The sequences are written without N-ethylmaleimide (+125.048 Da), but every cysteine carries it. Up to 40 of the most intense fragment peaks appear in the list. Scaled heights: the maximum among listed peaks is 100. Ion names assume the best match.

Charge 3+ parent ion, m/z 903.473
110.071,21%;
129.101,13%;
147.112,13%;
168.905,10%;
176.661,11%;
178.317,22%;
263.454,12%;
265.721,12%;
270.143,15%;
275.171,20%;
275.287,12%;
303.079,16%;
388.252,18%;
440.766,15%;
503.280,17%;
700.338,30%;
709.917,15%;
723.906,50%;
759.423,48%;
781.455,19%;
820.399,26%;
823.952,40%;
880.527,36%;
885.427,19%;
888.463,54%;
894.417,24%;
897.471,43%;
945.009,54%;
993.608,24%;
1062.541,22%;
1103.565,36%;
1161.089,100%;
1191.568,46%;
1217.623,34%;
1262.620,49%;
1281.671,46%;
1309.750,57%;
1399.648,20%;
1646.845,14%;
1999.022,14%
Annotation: 147.11 (y1), 275.17 (y2), 388.25 (y3), 503.28 (y4), 820.40 (y7), 1062.54 (y9), 1191.57 (y10), 1262.62 (y11), 1399.65 (y12), 700.34 (y12^2), 781.46 (b7), 880.53 (b8), 440.77 (b8^2), 993.61 (b9), 1309.75 (b12), 723.91 (b13^2), 759.42 (b14^2), 823.95 (b15^2), 888.46 (b16^2), 945.01 (b17^2), 1103.57 (b20^2), 1161.09 (b21^2), 1217.62 (b22^2), 1281.67 (b23^2), 129.10 (y1-H2O), 897.47 (parent-H2O^3), 110.07 (immonium H)
Call: PLRVDTVVISTQHAEEISTEDLQK
Reliability: 0.99
Molecular formula: C116H194N32O42; Monoisotopic mass: 2707.4028 Da; Bond coverage: 13 of 23; Measured neutral mass: 2707.397 Da

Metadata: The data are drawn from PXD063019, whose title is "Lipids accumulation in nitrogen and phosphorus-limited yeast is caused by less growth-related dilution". Species in the dataset: Yarrowia lipolytica and Rhodotorula toruloides. Sample details: strain: IFO0880; material: cells; method: label-free data-dependent acquisition, Orbitrap Fusion Lumos. Proteins were subjected to digestion with trypsin. Fragmentation was carried out by HCD.